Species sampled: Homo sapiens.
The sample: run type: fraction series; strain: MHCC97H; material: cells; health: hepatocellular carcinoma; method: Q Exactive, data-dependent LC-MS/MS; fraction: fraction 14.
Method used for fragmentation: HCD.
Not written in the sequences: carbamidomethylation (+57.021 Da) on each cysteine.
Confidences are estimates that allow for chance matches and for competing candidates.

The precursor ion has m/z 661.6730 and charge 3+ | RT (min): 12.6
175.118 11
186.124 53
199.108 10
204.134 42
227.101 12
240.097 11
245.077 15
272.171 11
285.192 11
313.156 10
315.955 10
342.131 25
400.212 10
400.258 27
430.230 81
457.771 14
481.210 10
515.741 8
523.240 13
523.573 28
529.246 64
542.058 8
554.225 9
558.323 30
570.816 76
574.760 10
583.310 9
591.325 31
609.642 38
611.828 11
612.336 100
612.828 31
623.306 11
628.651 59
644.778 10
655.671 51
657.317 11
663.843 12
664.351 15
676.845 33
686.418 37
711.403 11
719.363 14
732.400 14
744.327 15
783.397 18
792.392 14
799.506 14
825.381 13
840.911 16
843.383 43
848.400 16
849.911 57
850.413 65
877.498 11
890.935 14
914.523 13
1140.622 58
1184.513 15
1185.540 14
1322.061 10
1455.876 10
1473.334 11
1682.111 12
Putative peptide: VGKN[+0.9840]EQGEPEDLKKPEGK
Match confidence: good
Other contenders: VGKNEQ[+0.9840]GEPEDLKKPEGK, speculative
Same sequence; the site is what is uncertain.
Modifications: deamidation on N4
Calculated monoisotopic mass: 1981.9956 Da
Mass error: +0.8 ppm
Intensity explained: 63%
Bonds covered: 12 of 17
From protein: E3 ubiquitin-protein ligase RNF213 (RNF213, Q63HN8)
Assigned peaks for the first candidate:
y(2) +GK: 204.134
y(4) +PE: 430.230
y(5) +K: 558.323
y(6) +K: 686.418
y(7) +L: 799.506
y(7)++: 400.258
y(8) +D: 914.523
y(8)++: 457.771
y(10) +PE: 1140.622
y(10)++: 570.816
y(12)++ +GE: 663.843
y(14)++ +EQ: 792.392
y(15)++ +N[+0.9840]: 849.911
y(16)+++ +K: 609.642
y(17)+++ +G: 628.651
b(3) +VGK: 285.192
b(4) +N[+0.9840]: 400.212
b(6) +EQ: 657.317
b(8) +GE: 843.383
b(11) +PED: 1184.513
y(2)-H2O: 186.124
y(13)-NH3++: 719.363
y(14)-H2O++: 783.397
y(15)-H2O++: 840.911
b(8)-H2O: 825.381
p-H2O+++: 655.671
EP-CO internal: 199.108
EP internal: 227.101
N[+0.9840]E internal: 245.077
PED internal: 342.131
PEDLK internal: 583.310
PEDLKK internal: 711.403
y(15)++ iso1: 850.413